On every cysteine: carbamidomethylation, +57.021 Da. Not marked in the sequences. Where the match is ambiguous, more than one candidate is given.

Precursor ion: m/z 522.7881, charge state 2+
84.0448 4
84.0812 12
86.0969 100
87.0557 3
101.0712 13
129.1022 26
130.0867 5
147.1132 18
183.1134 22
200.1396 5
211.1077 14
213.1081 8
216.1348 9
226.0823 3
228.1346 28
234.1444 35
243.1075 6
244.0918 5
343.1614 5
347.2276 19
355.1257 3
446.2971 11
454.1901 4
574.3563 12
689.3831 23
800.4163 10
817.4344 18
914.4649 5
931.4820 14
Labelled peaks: 147.1132 y1; 234.1444 y2; 347.2276 y3; 446.2971 y4; 574.3563 y5; 689.3831 y6; 817.4344 y7; 931.4820 y8; 228.1346 b2; 129.1022 y1-H2O; 130.0867 y1-NH3; 216.1348 y2-H2O; 800.4163 y7-NH3; 914.4649 y8-NH3; 211.1077 b2-NH3; 454.1901 b4-NH3; 200.1396 a2; 243.1075 NQ internal; 244.0918 QD internal; 343.1614 DQV internal; 84.0448 imm. Q-NH3; 84.0812 imm. K-NH3; 86.0969 imm. L/I; 87.0557 imm. N; 101.0712 imm. Q
What it could be:
- LNQDQVLSK: 99%
Elemental formula: C44H77N13O16 | Intensity explained: 92% | From protein: 50S ribosomal protein L35 (rpmI, A0ACD4BA93) | Protein positions: 44-52

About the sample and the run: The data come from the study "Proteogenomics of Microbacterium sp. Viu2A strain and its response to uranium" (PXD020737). Sampled organism(s): Microbacterium sp. Sample conditions: strain: Viu2A. The digest was prepared with trypsin. MS/MS acquired on Q Exactive HF.